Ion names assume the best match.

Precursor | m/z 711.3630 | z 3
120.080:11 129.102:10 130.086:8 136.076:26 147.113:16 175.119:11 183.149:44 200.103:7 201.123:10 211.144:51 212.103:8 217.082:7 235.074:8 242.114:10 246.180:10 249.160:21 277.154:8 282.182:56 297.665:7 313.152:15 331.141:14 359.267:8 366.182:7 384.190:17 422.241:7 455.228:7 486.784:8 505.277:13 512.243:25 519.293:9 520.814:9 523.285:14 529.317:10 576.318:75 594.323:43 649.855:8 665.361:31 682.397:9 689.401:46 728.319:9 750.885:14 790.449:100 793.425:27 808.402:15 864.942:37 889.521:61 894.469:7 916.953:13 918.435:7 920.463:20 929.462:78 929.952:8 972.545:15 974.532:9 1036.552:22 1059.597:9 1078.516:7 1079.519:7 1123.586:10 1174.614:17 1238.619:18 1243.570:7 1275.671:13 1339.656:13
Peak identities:
mz,ion
147.11,y1
246.18,y2
359.27,y3
519.29,y4
576.32,y5
689.40,y6
790.45,y7
889.52,y8
211.14,b2
282.18,b3
1243.57,b13
129.10,y1-H2O
130.09,y1-NH3
523.29,y10-H2O++
916.95,y18-H2O++
183.15,a2
201.12,int VT
217.08,int DT
331.14,int LGC(cam)
Hits:
- PLAPVC(cam)GDTTGSSVTLGC(cam)LVK (0.99)
Monoisotopic mass: 2131.0653 Da
Intensity explained: 45%
Observed mass: 2131.067 Da
Specificity: one end was not made by the enzyme
Stretches of unproven order: P1-L2, P4-S13

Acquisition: The sample was obtained from Homo sapiens. Conditions of this sample: strain: HEK293T; material: cells; genotype: 3x-FLAG empty vector; treatment: anti-FLAG pull-down; extract: anti-FLAG immunoprecipitation. Digestion enzyme: trypsin. The peptide ions were fragmented by HCD; the mass spectrometer was Orbitrap Fusion.